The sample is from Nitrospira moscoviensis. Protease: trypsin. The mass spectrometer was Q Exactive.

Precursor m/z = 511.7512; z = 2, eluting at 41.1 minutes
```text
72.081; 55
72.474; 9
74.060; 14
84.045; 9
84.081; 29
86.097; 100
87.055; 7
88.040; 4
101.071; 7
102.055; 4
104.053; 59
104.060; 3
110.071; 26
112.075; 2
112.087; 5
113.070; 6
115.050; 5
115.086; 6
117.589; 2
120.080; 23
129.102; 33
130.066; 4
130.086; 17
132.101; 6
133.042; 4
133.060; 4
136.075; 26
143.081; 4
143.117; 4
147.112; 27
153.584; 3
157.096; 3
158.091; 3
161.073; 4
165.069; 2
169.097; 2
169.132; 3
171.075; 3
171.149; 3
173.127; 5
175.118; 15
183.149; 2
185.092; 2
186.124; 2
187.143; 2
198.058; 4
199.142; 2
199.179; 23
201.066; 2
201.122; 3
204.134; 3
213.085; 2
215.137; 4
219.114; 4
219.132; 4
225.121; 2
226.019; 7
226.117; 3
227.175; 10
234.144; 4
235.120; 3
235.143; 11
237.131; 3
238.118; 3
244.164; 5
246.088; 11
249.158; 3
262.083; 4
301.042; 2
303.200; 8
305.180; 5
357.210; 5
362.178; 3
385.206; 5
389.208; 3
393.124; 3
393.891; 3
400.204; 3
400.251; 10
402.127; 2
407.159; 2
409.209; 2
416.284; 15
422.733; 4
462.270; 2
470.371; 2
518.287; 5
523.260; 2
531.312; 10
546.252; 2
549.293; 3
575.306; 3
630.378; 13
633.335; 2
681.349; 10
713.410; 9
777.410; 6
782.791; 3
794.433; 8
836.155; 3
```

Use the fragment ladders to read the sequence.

The 2+ precursor at m/z 511.7512 corresponds to a neutral mass of 1021.488 Da.

Start at 19.018 (water plus a proton) and follow the y series from the C-terminus:
y1 147.112: +128.094 = K
y ion 303.200: +156.088 = tentatively R, or G + V, order unknown
y ion 416.284: +113.084 = L/I
y ion 531.312: +115.028 = D
y ion 630.378: +99.066 = V
y ion 777.410: +147.032 = M(+15.99)
Remaining mass between the last y ion and MH+: 245.09 = tentatively M + N, order unknown

b-ion series, N-terminus onward, starting at 1.007 (a proton):
b ion 115.050: +114.043 = possibly N, or G + G
b ion 246.088: +131.038 = M
b ion 393.124: +147.036 = M(+15.99)

What the steps support is [gap 114.043]MM[Oxidation]VDL[gap 156.088]K; they leave the rest open. L = Leu or Ile.

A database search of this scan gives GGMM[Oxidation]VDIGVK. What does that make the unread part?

114.043 Da is GG, whose residues add up to 114.043.
156.088 Da is GV, whose residues add up to 156.090.
Total: 1021.494 Da calculated, 1021.488 Da from the precursor.

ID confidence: 99%
Fragment assignments: 147.112: y1, 303.200: y3, 416.284: y4, 531.312: y5, 630.378: y6, 777.410: y7, 389.208: y7^2, 115.050: b2, 246.088: b3, 393.124: b4, 129.102: y1-H2O, 130.086: y1-NH3, 713.410: y7-CH4SO, 357.210: y7-CH4SO^2, 87.055: a2, 157.096: GV internal, 385.206: VDIG internal, 72.081: imm. V, 84.081: imm. K-NH3, 86.097: imm. L/I, 88.040: imm. D, 104.053: imm. M